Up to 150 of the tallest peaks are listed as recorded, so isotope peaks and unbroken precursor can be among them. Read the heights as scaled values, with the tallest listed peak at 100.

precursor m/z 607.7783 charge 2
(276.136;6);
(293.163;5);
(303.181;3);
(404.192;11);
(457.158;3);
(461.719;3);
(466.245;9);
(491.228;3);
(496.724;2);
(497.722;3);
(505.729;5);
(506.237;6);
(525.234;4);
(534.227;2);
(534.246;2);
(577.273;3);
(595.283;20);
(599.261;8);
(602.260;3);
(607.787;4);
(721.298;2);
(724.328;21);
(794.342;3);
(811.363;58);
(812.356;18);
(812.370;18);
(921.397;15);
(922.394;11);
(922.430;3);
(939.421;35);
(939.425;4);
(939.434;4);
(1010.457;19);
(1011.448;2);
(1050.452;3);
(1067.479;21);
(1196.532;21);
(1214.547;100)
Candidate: FGAQSEEYQR
Reliability: 0.99
Molecular formula: C52H75N15O19
Monoisotopic mass: 1213.5364 Da
Mass error: +4.7 ppm
Bond coverage: 8 of 9
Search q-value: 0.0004
Protein match: Uncharacterized protein (A0A6M4B9K2)
Protein positions: 25-34
Peptide ends: one end was not made by the enzyme
Residues whose order the peaks leave open: Q9-R10
Peak identities: 276.136 is b3; 303.181 is y2; 404.192 is b4; 466.245 is y3; 491.228 is b5; 496.724 is y8-H2O 2+; 505.729 is y8 2+; 525.234 is y9-H2O 2+; 534.246 is y9 2+; 577.273 is y4-H2O; 595.283 is y4; 599.261 is prec-NH3 2+; 602.260 is b6-H2O; 724.328 is y5; 794.342 is y6-NH3; 811.363 is y6; 812.370 is y6 isotope; 939.421 is y7; 1010.457 is y8; 1050.452 is y9-NH3; 1067.479 is y9; 1214.547 is prec

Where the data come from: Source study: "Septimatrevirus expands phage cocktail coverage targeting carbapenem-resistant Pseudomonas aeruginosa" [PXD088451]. Enzyme: trypsin. Source instrument: timsTOF HT.